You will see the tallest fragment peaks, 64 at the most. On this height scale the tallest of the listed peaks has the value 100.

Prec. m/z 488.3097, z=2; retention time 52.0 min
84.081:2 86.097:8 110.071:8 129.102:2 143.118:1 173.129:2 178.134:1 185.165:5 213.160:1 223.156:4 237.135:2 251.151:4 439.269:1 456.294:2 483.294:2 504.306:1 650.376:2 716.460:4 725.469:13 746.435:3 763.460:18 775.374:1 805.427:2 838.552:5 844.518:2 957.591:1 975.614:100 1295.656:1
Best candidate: HLGVIPRAI
P(correct): 80%
Other contenders: HLAVVAPRL (15%)
More than one sequence is compatible with the scan.
Precursor neutral mass: 974.605 Da
Ions assigned under the best match: 975.614 parent, 725.469 y7, 86.097 immonium L/I, 110.071 immonium H, 838.552 y8, 223.156 a2, 251.151 b2, 844.518 b8, 456.294 y4, 439.269 y4-NH3

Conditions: Material from Homo sapiens was analysed. HLA-I complexes from SK-N-MC/HLA-A*02:01 cells were immunoprecipitated (bb7.2 then w6/32) and acid-eluted. Peptides were fractionated on monolithic C18 RP-HPLC into pools, then analysed label-free on an Orbitrap Fusion. The sample: run type: fraction series; strain: SK-N-MC expressing HLA-A*02:01; material: cells; health: Ewing sarcoma; treatment: untreated; extract: HLA class I peptides (bb7.2 immunoprecipitation); fraction: 1. The peptides were analyzed without enzymatic digestion. Analysis was carried out on Orbitrap Fusion.